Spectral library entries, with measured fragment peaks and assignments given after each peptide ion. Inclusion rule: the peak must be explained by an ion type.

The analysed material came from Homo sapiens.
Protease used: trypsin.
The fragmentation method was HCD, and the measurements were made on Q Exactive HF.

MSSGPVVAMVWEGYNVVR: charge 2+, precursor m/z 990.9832
m_z=155.080; int=3; id=int GP
m_z=169.132; int=14; id=int PV-28
m_z=175.117; int=15; id=y1
m_z=197.127; int=7; id=int PV
m_z=254.148; int=5; id=int GPV
m_z=296.195; int=5; id=int PVV
m_z=313.185; int=9; id=int NVV
m_z=341.180; int=5; id=int SGPV
m_z=345.119; int=3; id=b4-18
m_z=367.234; int=4; id=int PVVA
m_z=487.296; int=5; id=y4
m_z=531.258; int=3; id=a6
m_z=541.239; int=5; id=b6-18
m_z=559.253; int=5; id=b6
m_z=630.323; int=4; id=a7
m_z=658.317; int=5; id=b7
m_z=707.382; int=24; id=y6
m_z=711.347; int=4; id=b8-18
m_z=729.360; int=3; id=b8
m_z=836.422; int=16; id=y7
m_z=1022.500; int=51; id=y8
m_z=1121.571; int=33; id=y9
m_z=1252.610; int=40; id=y10
m_z=1323.648; int=100; id=y11
m_z=1422.715; int=36; id=y12
m_z=1521.781; int=6; id=y13
m_z=1618.833; int=10; id=y14
Assignment confidence: 99%

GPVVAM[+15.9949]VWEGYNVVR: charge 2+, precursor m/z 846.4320
m_z=127.086; int=23; id=a2
m_z=155.081; int=36; id=b2
m_z=175.118; int=17; id=y1
m_z=219.079; int=6; id=int AM[+15.9949]
m_z=226.154; int=17; id=a3
m_z=254.149; int=65; id=b3
m_z=318.147; int=16; id=int VAM[+15.9949]
m_z=325.223; int=27; id=a4
m_z=353.215; int=10; id=b4
m_z=571.290; int=9; id=b6
m_z=606.359; int=12; id=b7-64
m_z=707.382; int=43; id=y6
m_z=836.423; int=41; id=y7
m_z=1022.501; int=100; id=y8
m_z=1121.569; int=59; id=y9
m_z=1204.599; int=37; id=y10-64
m_z=1268.602; int=29; id=y10
m_z=1275.644; int=76; id=y11-64
m_z=1339.636; int=49; id=y11
m_z=1374.716; int=27; id=y12-64
Assignment confidence: 99%

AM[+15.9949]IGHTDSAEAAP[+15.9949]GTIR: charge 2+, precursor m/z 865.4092
m_z=110.070; int=9; id=imm(H)
m_z=167.092; int=4; id=int GH-28
m_z=175.118; int=10; id=y1
m_z=195.087; int=6; id=int GH
m_z=219.078; int=10; id=b2
m_z=308.169; int=4; id=int IGH
m_z=446.272; int=5; id=y4
m_z=462.245; int=7; id=b5-64
m_z=498.250; int=8; id=a5
m_z=526.241; int=9; id=b5
m_z=541.308; int=100; id=y5-18
m_z=563.295; int=5; id=b6-64
m_z=662.318; int=9; id=y13-18^2+
m_z=671.320; int=10; id=y13^2+
m_z=678.319; int=4; id=b7-64
m_z=690.826; int=7; id=y14-18^2+
m_z=701.393; int=9; id=y7
m_z=747.366; int=8; id=y15-18^2+
m_z=830.429; int=5; id=y8
m_z=833.411; int=29; id=precursor-64^2+
m_z=856.406; int=20; id=precursor-18^2+
m_z=901.468; int=5; id=y9
m_z=988.504; int=16; id=y10
m_z=1036.464; int=6; id=b11-64
m_z=1085.527; int=5; id=y11-18
m_z=1100.463; int=6; id=b11
m_z=1103.528; int=20; id=y11
m_z=1107.507; int=13; id=b12-64
m_z=1171.504; int=17; id=b12
m_z=1186.564; int=9; id=y12-18
m_z=1204.579; int=39; id=y12
m_z=1323.634; int=4; id=y13-18
m_z=1341.633; int=8; id=y13
m_z=1398.662; int=10; id=y14
Assignment confidence: 90%